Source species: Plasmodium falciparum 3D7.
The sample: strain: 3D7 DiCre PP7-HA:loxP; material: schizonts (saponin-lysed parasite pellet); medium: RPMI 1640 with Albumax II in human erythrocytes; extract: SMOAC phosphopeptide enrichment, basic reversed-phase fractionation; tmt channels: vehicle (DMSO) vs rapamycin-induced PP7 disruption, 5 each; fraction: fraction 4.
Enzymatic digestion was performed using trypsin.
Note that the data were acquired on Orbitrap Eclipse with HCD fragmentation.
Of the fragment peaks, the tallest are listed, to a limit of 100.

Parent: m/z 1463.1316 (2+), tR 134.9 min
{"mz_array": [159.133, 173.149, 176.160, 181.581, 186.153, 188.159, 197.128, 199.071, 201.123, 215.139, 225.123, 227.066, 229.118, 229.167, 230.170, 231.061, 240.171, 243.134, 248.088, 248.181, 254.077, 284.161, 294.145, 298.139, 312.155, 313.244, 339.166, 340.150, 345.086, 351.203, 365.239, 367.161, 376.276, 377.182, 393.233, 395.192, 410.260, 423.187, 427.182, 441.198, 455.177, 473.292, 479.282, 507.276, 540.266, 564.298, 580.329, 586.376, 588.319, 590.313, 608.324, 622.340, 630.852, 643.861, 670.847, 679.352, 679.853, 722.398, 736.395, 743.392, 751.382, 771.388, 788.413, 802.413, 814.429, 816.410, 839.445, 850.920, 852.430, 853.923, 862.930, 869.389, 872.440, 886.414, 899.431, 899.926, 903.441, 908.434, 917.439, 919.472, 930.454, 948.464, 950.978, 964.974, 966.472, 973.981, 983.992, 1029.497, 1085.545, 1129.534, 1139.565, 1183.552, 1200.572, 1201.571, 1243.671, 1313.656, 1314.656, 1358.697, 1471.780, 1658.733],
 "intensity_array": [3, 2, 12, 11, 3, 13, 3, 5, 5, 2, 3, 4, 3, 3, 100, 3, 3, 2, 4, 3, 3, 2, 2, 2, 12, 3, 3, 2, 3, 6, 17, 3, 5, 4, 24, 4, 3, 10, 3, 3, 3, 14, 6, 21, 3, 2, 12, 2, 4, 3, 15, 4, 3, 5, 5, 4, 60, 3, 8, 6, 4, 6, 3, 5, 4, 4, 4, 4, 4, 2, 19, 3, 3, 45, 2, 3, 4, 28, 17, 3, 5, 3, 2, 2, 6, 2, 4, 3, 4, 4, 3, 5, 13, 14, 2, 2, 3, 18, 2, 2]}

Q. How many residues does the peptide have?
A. 19 residues long.

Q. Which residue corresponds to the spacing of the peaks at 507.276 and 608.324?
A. Delta = 101.048; match: threonine (T) (residue mass 101.048).

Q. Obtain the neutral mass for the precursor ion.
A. In daltons, 2924.249, from (m/z − 1.00728) × 2.

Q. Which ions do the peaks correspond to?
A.
248.088  y2
393.233  b1
507.276  b2
608.324  b3
771.388  b4
886.414  b5
1243.671  b6
1358.697  b7
1471.780  b8
816.410  b9(2+)
231.061  y2-NH3
590.313  b3-H2O
869.389  b5-NH3
850.920  b10-H3PO4(2+)
908.434  b11-H3PO4(2+)
964.974  b12-H3PO4(2+)
1029.497  b13-H3PO4(2+)
365.239  a1
479.282  a2
580.329  a3
743.392  a4
586.376  internal-K[+229.1629]DI
588.319  internal-DK[+229.1629]D
751.382  internal-YDK[+229.1629]D
230.170  cleaved tag

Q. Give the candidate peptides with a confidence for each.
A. [+229.1629]-YNTYDK[+229.1629]DIC[+57.0215]S[+79.9663]DIELT[+79.9663]DIDN
Certainty: very strong
Other contenders: none close

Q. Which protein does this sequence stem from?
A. Uncharacterized protein (PF3D7_1328300, Q8IE43), residues 314 to 332.

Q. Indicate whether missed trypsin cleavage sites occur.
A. The sequence shows 1: after K6.